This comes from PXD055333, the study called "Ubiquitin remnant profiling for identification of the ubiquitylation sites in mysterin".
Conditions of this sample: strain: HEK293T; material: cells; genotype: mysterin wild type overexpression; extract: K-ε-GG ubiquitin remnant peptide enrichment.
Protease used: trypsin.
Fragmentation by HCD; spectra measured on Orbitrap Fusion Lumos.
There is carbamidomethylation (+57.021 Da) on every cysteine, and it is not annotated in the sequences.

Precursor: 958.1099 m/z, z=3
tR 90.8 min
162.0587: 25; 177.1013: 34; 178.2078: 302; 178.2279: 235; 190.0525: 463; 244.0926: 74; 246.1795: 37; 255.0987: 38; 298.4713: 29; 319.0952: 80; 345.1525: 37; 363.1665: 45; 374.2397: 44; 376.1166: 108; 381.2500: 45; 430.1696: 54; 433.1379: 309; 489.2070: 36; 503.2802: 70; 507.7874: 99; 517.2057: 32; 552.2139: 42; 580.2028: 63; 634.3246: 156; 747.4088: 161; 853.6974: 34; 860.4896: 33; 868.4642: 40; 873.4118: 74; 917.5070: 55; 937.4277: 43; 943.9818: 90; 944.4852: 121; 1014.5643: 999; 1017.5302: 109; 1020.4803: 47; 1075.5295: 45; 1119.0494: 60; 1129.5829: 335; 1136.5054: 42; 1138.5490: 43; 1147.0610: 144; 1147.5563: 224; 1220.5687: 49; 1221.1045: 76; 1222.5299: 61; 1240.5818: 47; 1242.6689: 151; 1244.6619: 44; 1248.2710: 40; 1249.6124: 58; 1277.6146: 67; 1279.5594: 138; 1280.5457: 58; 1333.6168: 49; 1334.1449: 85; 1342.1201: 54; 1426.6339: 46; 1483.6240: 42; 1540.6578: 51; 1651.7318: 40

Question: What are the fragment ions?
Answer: 1014.5643 [y9], 190.0525 [b1], 1129.5829 [y10], 433.1379 [b4], 1147.5563 [y22++ isotope], 747.4088 [y6], 634.3246 [y5], 1242.6689 [y11], 1147.0610 [y22++], 944.4852 [y18++ isotope], 1017.5302 [y19++], 376.1166 [b3], 507.7874 [y9++], 943.9818 [y18++], 319.0952 [b2], 244.0926 [internal EGG], 503.2802 [y4], 1277.6146 [y25++], 580.2028 [b5], 917.5070 [y8], 1342.1201 [y26++], 1333.6168 [y26-NH3++], 1240.5818 [y24-NH3++], 381.2500 [internal PGLI], 374.2397 [y3], 1138.5490 [y22-NH3++], 552.2139 [a5], 255.0987 [b2-CH4SO], 246.1795 [y2], 860.4896 [y7], 162.0587 [a1]

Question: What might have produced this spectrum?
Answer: (ac)-M(ox)EGGFGSDFGGSGSGK(gg)LDPGLIMEQVK (prob. 99%)

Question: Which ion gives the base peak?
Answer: The signal at m/z 1014.5643 corresponds to y9, namely the last 9 residues (PGLIMEQVK), charge 1+.

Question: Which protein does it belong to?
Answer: Mitochondrial import inner membrane translocase subunit Tim13 (TIMM13, Q9Y5L4), residues 1 to 27.

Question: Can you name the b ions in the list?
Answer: b1, b2, b3, b4 and b5.

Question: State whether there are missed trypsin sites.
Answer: No missed sites.